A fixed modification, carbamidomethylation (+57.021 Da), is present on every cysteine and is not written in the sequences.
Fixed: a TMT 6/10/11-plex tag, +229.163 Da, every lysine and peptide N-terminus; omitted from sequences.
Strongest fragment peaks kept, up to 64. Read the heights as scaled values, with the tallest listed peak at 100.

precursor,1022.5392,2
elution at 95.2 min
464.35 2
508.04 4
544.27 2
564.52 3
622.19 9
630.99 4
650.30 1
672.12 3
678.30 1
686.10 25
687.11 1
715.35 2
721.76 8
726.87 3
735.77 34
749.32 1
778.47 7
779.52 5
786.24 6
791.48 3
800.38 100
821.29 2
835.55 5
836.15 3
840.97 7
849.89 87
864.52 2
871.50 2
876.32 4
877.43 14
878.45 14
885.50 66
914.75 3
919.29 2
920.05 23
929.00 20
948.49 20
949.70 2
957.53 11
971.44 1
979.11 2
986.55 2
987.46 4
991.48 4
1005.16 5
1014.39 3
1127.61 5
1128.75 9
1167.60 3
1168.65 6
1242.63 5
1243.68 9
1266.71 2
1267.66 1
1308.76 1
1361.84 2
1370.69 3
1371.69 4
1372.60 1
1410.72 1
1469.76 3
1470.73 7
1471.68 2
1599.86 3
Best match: AYWQVHLDQVEVASGL
Reliability: 0.99
Next best: none found
Modified residues: only the fixed ones | Molecular formula: C91[13C]4H143N22[15N]O27 | Calculated monoisotopic mass: 2043.0628 Da | Error: +0.5 ppm | Matched intensity: 55% | Taxon: Homo sapiens | Order taken from the database: A1-Y2, A13-L16
Peak annotations:
| m/z | ion |
|---|---|
| 464.35 | b(2) |
| 622.19 | a(3) or b(8)++ |
| 650.30 | b(3) |
| 686.10 | b(9)++ |
| 735.77 | b(10)++ |
| 778.47 | b(4) |
| 779.52 | b(4) M+1 |
| 800.38 | b(11)++ |
| 849.89 | b(12)++ |
| 877.43 | b(5) |
| 948.49 | b(15)-NH3++ or b(15)-H2O++ |
| 1014.39 | b(6) |
| 1127.61 | b(7) |
| 1167.60 | y(11) |
| 1242.63 | b(8) |
| 1266.71 | y(12) |
| 1267.66 | y(12) M+1 |
| 1370.69 | b(9) |
| 1469.76 | b(10) |

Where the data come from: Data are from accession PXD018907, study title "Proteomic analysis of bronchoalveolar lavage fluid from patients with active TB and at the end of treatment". The sample material stems from Homo sapiens. Recorded for this sample: material: bronchoalveolar lavage fluid supernatant; mixed groups: active TB pretreatment and end of treatment in one TMT set; extract: albumin and IgG depleted, C18 StageTip fractionated peptides; fraction: fraction 5. The proteins were cleaved with trypsin. Instrument: Orbitrap Fusion Lumos; fragmentation: CID. Fragment m/z values are accurate only to about 0.5.